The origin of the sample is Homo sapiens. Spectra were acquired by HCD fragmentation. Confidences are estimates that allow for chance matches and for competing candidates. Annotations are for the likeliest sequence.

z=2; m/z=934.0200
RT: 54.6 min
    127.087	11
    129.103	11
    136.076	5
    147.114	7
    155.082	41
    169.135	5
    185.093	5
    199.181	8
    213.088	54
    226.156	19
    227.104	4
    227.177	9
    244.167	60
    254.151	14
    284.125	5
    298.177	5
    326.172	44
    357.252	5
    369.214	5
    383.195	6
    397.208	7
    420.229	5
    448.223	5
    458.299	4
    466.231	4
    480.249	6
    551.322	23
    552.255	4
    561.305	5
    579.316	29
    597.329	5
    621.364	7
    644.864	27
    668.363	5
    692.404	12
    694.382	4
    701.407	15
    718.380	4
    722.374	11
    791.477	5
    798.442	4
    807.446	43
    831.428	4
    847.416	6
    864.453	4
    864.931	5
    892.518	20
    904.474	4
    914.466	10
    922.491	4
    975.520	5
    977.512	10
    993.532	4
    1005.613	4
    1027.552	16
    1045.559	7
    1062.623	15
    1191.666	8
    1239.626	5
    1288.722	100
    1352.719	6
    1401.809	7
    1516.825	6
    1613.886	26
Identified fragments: {"y12": 1288.722, "y2": 244.167, "int PD": 213.088, "int PDL": 326.172, "y15^2+": 807.446, "b2": 155.082, "b6": 579.316, "y12^2+": 644.864, "y15": 1613.886, "a6": 551.322, "y8": 892.518, "a3": 226.156, "y10": 1062.623, "y13^2+": 701.407, "b3": 254.151, "y6": 692.404, "a2": 127.087, "y1-H2O": 129.103, "y11": 1191.666, "y13": 1401.809, "int LPEG": 397.208, "y5": 621.364, "y1": 147.114, "y14": 1516.825, "b5-H2O": 448.223, "y3": 357.252, "y7": 791.477, "b6-H2O": 561.305, "b10": 975.520, "int PD-CO": 185.093, "int PEG": 284.125, "int PEGITV": 597.329, "immonium Y": 136.076, "y4": 458.299, "int PE": 227.104, "b5": 466.231, "y15-H2O^2+": 798.442}
Rank 1: GPVPDLPEGITVAYTIPK (confidence 99%)
Molecular formula: C87H139N19O26; Theoretical neutral mass: 1866.0139 Da; Precursor error: +6.2 ppm; Backbone bonds with an ion: 15 of 17; Residues the ladder does not order: G1-P2, G9-I10